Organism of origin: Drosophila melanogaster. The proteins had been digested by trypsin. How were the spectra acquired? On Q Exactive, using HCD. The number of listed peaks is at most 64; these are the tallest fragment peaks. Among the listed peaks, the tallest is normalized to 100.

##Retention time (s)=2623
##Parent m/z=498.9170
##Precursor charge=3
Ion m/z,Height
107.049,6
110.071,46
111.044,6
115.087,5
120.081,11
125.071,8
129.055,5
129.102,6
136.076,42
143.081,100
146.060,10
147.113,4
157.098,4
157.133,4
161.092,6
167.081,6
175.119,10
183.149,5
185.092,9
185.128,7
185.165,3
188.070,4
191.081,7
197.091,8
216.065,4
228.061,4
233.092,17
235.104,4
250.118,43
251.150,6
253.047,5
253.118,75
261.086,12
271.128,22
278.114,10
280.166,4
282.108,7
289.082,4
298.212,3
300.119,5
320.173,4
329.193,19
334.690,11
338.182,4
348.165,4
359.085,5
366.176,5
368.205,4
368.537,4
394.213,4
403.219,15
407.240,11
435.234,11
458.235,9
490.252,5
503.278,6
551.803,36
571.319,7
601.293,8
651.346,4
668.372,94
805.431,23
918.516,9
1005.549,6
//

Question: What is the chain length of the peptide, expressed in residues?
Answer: Length: 13 residues.

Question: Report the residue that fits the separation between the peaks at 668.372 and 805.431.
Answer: The gap equals 137.059 and corresponds to histidine (H), which has a residue mass of 137.059.

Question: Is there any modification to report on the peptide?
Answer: No modifications to list.

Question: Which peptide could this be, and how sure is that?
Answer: NYDPSLHPLEGPR (confident)

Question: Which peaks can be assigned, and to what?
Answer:
ion	m/z
imm. H	110.071
imm. Y	136.076
int PS-CO	157.098
int PS-H2O	167.081
y(1)+	175.119
int PS	185.092
a(2)+	250.118
int LH	251.150
b(2)-NH3+	261.086
b(2)+	278.114
int DPS-H2O	282.108
int DPS	300.119
int SLH-H2O	320.173
y(3)+	329.193
y(6)++	334.690
int SLH	338.182
y(10)+++	368.205
y(10)+++ 13C	368.537
y(7)-H2O++	394.213
y(7)++	403.219
int PSLH	435.234
y(4)+	458.235
y(9)++	503.278
y(10)++	551.803
y(5)+	571.319
y(6)-NH3+	651.346
y(6)+	668.372
y(7)+	805.431
y(8)+	918.516
y(9)+	1005.549